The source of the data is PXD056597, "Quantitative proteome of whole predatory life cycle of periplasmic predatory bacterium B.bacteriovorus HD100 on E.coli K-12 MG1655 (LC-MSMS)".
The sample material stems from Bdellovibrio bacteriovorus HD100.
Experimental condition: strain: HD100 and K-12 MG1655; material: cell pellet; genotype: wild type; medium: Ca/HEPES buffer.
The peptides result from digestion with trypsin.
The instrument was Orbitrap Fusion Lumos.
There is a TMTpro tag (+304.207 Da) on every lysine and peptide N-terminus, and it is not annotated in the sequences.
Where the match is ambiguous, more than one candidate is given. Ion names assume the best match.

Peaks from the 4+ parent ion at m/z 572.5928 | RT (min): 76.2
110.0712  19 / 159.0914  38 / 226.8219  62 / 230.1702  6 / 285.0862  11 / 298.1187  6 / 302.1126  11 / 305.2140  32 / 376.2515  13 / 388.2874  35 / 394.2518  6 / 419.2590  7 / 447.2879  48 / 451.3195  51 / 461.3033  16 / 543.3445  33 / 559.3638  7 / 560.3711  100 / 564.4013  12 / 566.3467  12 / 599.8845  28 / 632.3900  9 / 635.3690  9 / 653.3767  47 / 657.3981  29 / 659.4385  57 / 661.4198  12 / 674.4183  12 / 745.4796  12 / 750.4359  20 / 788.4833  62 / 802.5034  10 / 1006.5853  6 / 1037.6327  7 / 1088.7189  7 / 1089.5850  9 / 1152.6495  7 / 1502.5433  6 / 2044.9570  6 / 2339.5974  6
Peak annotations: immonium W (159.0914) | WD internal (302.1126) | intact tag (305.2140) | b1 (376.2515) | b2 (447.2879) | y1 (451.3195) | y4++ (543.3445) | b3 (560.3711) | y2 (566.3467) | y5++ (599.8845) | y3-H2O (635.3690) | y3 (653.3767) | y6++ (657.3981) | b4 (659.4385) | DLK internal (661.4198) | y7++ (750.4359) | b5 (788.4833) | b7 (1089.5850)
Best match: AALVEWDLKSDK
Certainty: 0.99
Also possible: -
Mods: only the fixed ones
Formula: C86[13C]21H174N18[15N]6O29
Monoisotopic mass: 2286.3405 Da
Error: +0.7 ppm
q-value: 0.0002
Taxon: Bdellovibrio bacteriovorus
Neutral mass: 2286.342 Da
Residues the ladder does not order: none